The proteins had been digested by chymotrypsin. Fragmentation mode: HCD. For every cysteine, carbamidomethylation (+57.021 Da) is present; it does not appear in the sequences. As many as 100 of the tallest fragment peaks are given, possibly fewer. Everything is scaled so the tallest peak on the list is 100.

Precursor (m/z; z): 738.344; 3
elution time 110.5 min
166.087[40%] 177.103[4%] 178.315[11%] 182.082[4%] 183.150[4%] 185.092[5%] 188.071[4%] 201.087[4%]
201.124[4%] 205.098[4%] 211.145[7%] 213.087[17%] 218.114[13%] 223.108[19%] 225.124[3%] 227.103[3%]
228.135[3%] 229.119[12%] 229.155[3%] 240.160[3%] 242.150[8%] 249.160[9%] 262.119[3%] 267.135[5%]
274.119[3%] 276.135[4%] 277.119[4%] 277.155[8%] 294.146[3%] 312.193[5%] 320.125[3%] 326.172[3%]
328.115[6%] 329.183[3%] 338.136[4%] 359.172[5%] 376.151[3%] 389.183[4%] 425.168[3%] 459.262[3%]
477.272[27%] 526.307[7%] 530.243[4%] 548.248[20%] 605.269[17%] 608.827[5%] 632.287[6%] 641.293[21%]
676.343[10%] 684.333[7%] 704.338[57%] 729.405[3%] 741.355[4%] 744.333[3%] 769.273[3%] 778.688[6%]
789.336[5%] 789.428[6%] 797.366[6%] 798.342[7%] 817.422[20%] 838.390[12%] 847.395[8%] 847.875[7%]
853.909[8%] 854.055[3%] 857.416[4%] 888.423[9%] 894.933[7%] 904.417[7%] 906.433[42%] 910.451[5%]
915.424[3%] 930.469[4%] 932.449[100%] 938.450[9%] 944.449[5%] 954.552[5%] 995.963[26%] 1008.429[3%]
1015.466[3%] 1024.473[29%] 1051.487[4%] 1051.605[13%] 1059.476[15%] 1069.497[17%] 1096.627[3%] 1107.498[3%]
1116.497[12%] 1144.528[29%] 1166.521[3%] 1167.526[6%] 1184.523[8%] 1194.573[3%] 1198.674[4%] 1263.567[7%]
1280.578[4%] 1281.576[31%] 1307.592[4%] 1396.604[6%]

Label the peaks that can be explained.
166.087 y_1+, 185.092 internal DP-CO, 201.124 internal IS, 205.098 y_2-H2O+, 213.087 internal DP, 223.108 y_2+, 229.119 internal LD, 277.119 internal FE, 320.125 y_3-H2O+, 326.172 internal LDP, 328.115 internal DPD, 338.136 y_3+, 376.151 internal PDY, 425.168 y_4+, 548.248 b_4+, 605.269 b_5+, 632.287 y_11-H2O++, 641.293 y_11++, 676.343 a_6+, 684.333 internal PRN[Deamidated]ISD, 704.338 b_6+, 744.333 internal PDYPRN[Deamidated], 789.428 a_7+, 817.422 b_7+, 838.390 b_14++, 888.423 y_8-H2O+, 894.933 b_15++, 906.433 y_8+, 915.424 b_8-NH3+, 932.449 b_8+, 938.450 b_16++, 995.963 b_17++, 1015.466 b_18-H2O++, 1024.473 b_18++, 1051.487 y_9-H2O+, 1069.497 y_9+, 1144.528 b_10+, 1166.521 y_10-H2O+, 1184.523 y_10+, 1263.567 y_11-H2O+, 1281.576 y_11+, 1307.592 b_11+, 1396.604 y_12+

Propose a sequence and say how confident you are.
{"RFEDGVLDPDYPRN[Deamidated]ISDGF": 0.98}

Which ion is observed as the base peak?
That's b_8+ at m/z 932.449, in other words the first 8 residues (RFEDGVLD), charge 1+.

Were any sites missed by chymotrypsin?
2, after F2 and L7.

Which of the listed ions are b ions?
b4, b5, b6, b7, b8, b10, b11, b14, b15, b16, b17 and b18.